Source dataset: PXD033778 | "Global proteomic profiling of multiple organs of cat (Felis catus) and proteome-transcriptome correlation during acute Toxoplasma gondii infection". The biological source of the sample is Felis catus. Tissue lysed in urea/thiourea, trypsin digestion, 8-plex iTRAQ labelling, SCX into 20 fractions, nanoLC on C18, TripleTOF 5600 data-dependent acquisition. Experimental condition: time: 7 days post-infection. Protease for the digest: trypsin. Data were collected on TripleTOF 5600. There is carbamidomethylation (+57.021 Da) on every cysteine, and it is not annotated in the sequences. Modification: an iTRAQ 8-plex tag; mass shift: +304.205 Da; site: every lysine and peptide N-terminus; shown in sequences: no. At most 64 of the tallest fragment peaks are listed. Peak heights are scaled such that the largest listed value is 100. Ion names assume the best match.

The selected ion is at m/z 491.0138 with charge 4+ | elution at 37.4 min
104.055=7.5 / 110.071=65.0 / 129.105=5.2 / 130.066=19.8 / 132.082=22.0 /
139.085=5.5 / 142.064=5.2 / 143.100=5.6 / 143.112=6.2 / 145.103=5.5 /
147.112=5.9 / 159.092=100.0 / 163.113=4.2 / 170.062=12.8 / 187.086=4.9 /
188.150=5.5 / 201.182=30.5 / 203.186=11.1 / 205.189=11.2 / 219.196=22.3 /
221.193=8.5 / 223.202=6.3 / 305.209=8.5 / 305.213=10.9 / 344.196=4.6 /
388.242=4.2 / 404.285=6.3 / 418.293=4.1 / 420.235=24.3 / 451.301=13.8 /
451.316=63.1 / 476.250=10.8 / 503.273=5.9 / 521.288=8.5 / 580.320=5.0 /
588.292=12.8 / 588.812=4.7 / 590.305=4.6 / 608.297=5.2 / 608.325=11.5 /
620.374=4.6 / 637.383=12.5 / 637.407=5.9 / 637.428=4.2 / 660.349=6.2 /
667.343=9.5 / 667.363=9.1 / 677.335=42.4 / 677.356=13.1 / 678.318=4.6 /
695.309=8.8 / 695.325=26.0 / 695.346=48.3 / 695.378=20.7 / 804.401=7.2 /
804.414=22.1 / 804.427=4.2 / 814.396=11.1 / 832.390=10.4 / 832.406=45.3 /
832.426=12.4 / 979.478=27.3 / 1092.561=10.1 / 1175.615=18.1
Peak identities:
451.316: y1 +K
637.407: y2 +W
677.356: y8 2+
420.235: b1 +D
521.288: b2 +T
608.325: b3 +S
695.346: b4 +S
832.406: b5 +H
979.478: b6 +F
1092.561: b7 +L
620.374: y2-NH3
503.273: b2-H2O
590.305: b3-H2O
677.335: b4-H2O
814.396: b5-H2O
1175.615: b8-H2O
588.292: b8-H2O 2+
580.320: a3
804.414: a5
104.055: M immonium
110.071: H immonium
159.092: W immonium
305.213: intact tag
Matches:
1. DTSSHFLTMWK (0.99)
Modified residues: only the fixed ones
Monoisotopic mass: 1960.0338 Da
Error: -3.9 ppm
Share of listed intensity explained: 59%
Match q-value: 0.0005